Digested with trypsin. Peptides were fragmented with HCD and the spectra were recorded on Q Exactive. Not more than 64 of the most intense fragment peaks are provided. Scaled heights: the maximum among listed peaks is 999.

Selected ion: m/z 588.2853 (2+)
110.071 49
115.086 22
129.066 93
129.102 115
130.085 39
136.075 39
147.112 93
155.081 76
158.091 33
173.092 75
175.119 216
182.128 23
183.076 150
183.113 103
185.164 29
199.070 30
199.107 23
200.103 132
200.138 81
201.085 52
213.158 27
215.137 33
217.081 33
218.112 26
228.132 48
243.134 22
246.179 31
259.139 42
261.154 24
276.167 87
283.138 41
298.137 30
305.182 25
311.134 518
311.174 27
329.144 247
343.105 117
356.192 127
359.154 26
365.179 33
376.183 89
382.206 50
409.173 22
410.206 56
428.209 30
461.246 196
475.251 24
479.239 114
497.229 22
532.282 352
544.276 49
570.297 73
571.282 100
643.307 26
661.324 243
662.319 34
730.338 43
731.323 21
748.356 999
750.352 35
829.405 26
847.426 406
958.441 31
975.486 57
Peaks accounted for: 129.07: internal AG, 158.09: y1-NH3, 173.09: a2, 175.12: y1, 183.08: b2-H2O, 199.07: internal SE-H2O, 200.10: internal AQ, 200.14: internal QV-CO, 201.09: b2, 217.08: internal SE, 228.13: internal QV, 259.14: y2-NH3, 276.17: y2, 311.13: b3-H2O, 329.14: b3, 410.21: b4-H2O, 428.21: b4, 461.25: y4, 479.24: y9-H2O^2, 497.23: b5-H2O, 532.28: y5, 643.31: y6-H2O, 661.32: y6, 731.32: y7-NH3, 748.36: y7, 847.43: y8, 975.49: y9
Proposed peptides:
* EAQVSEAGQTR: very strong, 99%
Modified residues: none | Mass error: -1.5 ppm | Explained intensity: 71% | Precursor neutral mass: 1174.556 Da